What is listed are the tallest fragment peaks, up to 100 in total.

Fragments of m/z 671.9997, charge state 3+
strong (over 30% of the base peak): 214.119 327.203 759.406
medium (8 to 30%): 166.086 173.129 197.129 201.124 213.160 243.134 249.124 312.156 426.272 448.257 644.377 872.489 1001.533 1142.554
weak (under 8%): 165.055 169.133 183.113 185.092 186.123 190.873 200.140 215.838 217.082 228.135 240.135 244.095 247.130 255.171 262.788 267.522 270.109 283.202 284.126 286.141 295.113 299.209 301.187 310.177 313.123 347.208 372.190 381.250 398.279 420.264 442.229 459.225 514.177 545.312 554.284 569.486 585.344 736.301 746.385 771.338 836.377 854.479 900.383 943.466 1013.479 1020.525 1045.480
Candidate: KATFPVDLEIEKNSEM[+15.9949]F (0.99)
Mass error: +0.4 ppm
Matched intensity: 36%
Cleavages seen: 13 of 16
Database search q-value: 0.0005
Source protein: HORMA domain-containing protein (him-3, G5EBG0)
Location: 22-38
Organism: Caenorhabditis elegans
Measured neutral mass: 2012.977 Da
Identified fragments:
166.09	y1
183.11	b2-NH3
200.14	b2
249.12	y2-CH4SO
295.11	y2-H2O
301.19	b3
312.16	int. PVD
313.12	y2
372.19	int. EKN
420.26	a4
448.26	b4
459.23	int. FPVD
545.31	b5
554.28	int. PVDLE
644.38	b6
759.41	b7
771.34	y6
836.38	y7-CH4SO
854.48	b8-H2O
872.49	b8
900.38	y7
943.47	y16++
1001.53	b9
1013.48	y8

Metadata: Sample organism: Caenorhabditis elegans. The digestion used chymotrypsin.